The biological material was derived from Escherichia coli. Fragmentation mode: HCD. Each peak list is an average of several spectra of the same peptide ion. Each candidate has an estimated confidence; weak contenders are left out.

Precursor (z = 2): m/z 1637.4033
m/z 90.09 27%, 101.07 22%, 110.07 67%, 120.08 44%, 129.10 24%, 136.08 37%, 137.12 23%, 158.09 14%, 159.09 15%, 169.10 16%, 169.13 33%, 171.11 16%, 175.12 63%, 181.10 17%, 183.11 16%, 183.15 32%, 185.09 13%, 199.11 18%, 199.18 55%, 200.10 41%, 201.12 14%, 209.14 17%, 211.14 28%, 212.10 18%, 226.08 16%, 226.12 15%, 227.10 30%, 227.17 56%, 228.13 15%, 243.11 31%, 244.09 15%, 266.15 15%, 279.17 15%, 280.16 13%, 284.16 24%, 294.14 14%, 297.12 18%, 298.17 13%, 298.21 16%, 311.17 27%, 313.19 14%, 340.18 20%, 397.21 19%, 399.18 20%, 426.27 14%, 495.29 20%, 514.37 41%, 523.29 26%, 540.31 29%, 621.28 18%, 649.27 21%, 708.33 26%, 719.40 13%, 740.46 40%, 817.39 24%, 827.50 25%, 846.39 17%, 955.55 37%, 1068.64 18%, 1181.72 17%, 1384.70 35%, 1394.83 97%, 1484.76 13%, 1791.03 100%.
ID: LIAQNPVSYNFHVPLADGGVLLGASPELLLR
How sure: 90%
Also possible: none in contention
Mods: none; Calculated monoisotopic mass: 3272.7921 Da; Bond coverage: 14 of 30; Residues whose order the peaks leave open: P6-H12, P14-D17, G18-V20, G23-A24, P26-E27
Assigned peaks:
mz,ion
101.07,Imm-Q
110.07,Imm-H
120.08,Imm-F
136.08,Imm-Y
158.09,y1-NH3
171.11,internal LG
175.12,y1
183.15,internal PL-CO
185.09,internal SP
199.11,internal PE-CO
199.18,a2
200.10,internal AQ
211.14,internal PL
212.10,internal NP
227.10,internal PE
227.17,b2
243.11,internal QN
244.09,internal ADG
266.15,internal PVS-H2O
284.16,internal PVS
298.21,b3
311.17,internal NPV
313.19,internal IAQ
340.18,internal PEL
397.21,internal PLAD
399.18,internal NFH
426.27,b4
514.37,y4
523.29,b5-NH3
540.31,b5
708.33,internal PVSYNF
719.40,b7-NH3
740.46,y6
827.50,y7
955.55,y9
1068.64,y10
1181.72,y11
1384.70,b12
1394.83,y14
1791.03,y18